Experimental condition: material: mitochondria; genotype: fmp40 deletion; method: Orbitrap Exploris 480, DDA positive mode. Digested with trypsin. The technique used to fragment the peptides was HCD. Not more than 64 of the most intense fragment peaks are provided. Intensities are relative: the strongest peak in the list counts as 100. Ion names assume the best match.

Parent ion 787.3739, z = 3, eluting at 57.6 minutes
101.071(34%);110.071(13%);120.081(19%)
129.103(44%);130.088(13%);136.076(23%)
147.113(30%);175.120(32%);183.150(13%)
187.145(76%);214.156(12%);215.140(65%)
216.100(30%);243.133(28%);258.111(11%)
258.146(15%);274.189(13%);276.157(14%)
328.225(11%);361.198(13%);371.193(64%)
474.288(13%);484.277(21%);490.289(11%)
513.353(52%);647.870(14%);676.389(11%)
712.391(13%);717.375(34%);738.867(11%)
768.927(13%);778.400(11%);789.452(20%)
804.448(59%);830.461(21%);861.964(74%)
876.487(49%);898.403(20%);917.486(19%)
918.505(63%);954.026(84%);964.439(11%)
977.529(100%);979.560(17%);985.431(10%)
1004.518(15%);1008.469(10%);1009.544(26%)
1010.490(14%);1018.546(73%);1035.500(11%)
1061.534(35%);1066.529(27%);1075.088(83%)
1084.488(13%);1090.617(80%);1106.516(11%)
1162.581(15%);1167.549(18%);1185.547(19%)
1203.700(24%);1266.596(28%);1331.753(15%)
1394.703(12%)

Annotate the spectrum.
y1 (175.120), y2 (361.198), y3 (474.288), y5 (717.375), y6 (830.461), y7 (917.486), y8 (1004.518), y9 (1061.534), y10 (1162.581), b2 (216.100), b19-H2O(2+) (1084.488), Q immonium (101.071), H immonium (110.071), F immonium (120.081), Y immonium (136.076)

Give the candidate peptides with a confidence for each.
SQYPHFSYSTTGSSINELWR [0.99]

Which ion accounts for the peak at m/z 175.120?
m/z 175.120 = y1; the last residue (R), charge 1+.

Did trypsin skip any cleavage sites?
Missed cleavages: none.